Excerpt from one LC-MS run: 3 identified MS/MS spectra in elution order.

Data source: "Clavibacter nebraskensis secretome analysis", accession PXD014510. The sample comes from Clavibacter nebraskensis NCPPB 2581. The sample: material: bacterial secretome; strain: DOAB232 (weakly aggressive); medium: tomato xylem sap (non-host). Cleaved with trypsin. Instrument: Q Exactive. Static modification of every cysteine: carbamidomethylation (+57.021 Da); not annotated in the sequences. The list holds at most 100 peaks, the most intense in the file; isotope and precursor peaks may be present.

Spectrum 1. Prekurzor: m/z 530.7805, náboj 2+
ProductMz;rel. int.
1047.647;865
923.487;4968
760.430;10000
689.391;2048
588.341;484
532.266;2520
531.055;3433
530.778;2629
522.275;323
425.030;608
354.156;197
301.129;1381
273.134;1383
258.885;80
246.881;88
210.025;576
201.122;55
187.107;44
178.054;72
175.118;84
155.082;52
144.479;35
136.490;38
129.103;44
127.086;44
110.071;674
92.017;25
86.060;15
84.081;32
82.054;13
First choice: HYATGGVVTR
Chance of being right: 0.90
Molecular formula: C46H73N15O14 | Backbone bonds with an ion: 5 of 9 | Neutral mass: 1059.546 Da
What each peak is: 110.071: Imm-H, 175.118: y1, 201.122: int VT, 273.134: a2, 301.129: b2, 354.156: b3-18, 522.275: prec-17^2, 530.778: prec^2, 588.341: y6, 689.391: y7, 760.430: y8, 923.487: y9

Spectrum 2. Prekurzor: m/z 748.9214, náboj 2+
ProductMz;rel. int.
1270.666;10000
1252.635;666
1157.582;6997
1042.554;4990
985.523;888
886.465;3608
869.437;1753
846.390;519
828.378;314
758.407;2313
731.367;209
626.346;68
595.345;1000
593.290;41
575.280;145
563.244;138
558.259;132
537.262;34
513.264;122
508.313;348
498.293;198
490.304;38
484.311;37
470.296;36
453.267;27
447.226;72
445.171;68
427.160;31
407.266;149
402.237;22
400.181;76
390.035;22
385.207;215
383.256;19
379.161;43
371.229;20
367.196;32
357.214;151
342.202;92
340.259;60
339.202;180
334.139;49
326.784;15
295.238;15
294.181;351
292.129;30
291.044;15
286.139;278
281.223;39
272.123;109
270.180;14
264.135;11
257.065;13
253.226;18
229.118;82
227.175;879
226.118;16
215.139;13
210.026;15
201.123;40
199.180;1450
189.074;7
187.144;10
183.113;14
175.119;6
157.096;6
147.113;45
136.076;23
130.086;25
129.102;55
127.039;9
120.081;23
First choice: LILDGVQYSTIFK
Chance of being right: 0.99
Molecular formula: C71H113N15O20 | Backbone bonds with an ion: 10 of 12 | Neutral mass: 1495.828 Da
What each peak is: 120.081: Imm-F, 129.102: y1-18, 130.086: y1-17, 136.076: Imm-Y, 147.113: y1, 157.096: int GV, 187.144: int TI-28, 199.180: a2, 201.123: int LD-28, 215.139: int TI, 227.175: b2, 229.118: int LD, 264.135: int QY-28, 272.123: int DGV, 286.139: int LDG, 292.129: int QY, 294.181: y2, 340.259: b3, 342.202: int ILD, 379.161: int QYS, 385.207: int LDGV, 400.181: int DGVQ, 407.266: y3, 490.304: y4-18, 508.313: y4, 513.264: y9-17^2, 595.345: y5, 758.407: y6, 869.437: y7-17, 886.465: y7, 1042.554: y9, 1157.582: y10, 1270.666: y11

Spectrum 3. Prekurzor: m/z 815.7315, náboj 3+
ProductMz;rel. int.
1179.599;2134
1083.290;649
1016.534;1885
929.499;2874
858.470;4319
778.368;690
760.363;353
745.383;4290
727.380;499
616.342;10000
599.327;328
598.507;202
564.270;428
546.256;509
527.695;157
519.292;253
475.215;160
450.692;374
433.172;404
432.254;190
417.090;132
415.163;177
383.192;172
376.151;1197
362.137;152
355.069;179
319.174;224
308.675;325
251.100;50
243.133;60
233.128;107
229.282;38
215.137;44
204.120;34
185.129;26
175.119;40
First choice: ADYTLVDLPYDYSALEPSISGR
Chance of being right: 0.99
Molecular formula: C110H165N25O38 | Backbone bonds with an ion: 12 of 21 | Neutral mass: 2444.173 Da
What each peak is: 175.119: y1, 185.129: int AL, 243.133: int LE, 308.675: y6^2, 319.174: y3, 376.151: int PYD, 432.254: y4, 433.172: b4-18, 519.292: y5, 546.256: b5-18, 564.270: b5, 599.327: y6-17, 616.342: y6, 727.380: y7-18, 745.383: y7, 760.363: b7-18, 778.368: b7, 858.470: y8, 929.499: y9, 1016.534: y10, 1179.599: y11